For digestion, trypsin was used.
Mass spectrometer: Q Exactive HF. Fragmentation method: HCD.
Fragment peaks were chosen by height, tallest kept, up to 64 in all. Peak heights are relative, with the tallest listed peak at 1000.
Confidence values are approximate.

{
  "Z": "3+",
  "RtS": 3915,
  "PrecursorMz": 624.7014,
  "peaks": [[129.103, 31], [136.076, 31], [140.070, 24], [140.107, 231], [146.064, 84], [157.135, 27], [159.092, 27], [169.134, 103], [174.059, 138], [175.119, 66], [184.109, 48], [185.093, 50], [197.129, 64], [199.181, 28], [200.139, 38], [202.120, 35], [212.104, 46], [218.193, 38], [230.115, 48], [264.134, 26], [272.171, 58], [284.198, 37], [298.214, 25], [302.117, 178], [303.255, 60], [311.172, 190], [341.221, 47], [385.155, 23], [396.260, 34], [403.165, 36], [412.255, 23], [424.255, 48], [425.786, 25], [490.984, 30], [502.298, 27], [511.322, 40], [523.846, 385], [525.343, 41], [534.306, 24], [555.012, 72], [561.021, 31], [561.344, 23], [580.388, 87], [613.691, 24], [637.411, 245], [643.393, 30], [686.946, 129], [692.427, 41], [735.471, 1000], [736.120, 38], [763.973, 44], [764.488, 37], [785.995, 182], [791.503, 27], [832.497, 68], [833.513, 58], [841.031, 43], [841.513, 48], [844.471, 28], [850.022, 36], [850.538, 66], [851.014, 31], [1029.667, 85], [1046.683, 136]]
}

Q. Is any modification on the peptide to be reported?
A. Yes. To be listed: acetylation on the N-terminus.

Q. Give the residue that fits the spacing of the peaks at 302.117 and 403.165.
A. The spacing comes out at 101.048. That corresponds to threonine (T), residue mass 101.048.

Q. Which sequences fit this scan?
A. [+42.0106]-MQTPVNIPVPVLRLPR
Probability correct: 0.99

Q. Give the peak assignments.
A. 175.119 is y1, 272.171 is y2, 425.786 is y7 2+, 1046.683 is y9, 523.846 is y9 2+, 580.388 is y10 2+, 637.411 is y11 2+, 686.946 is y12 2+, 735.471 is y13 2+, 785.995 is y14 2+, 850.022 is y15 2+, 174.059 is b1, 302.117 is b2, 403.165 is b3, 1029.667 is y9-NH3, 841.513 is y15-NH3 2+, 385.155 is b3-H2O, 146.064 is a1, 169.134 is int(PV-CO), 197.129 is int(PV), 202.120 is int(QT-CO), 212.104 is int(QT-H2O), 230.115 is int(QT), 311.172 is int(PVN), 424.255 is int(PVNI)

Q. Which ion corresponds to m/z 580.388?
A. m/z 580.388 corresponds to y10 2+, i.e. the last 10 residues (IPVPVLRLPR), charge 2+.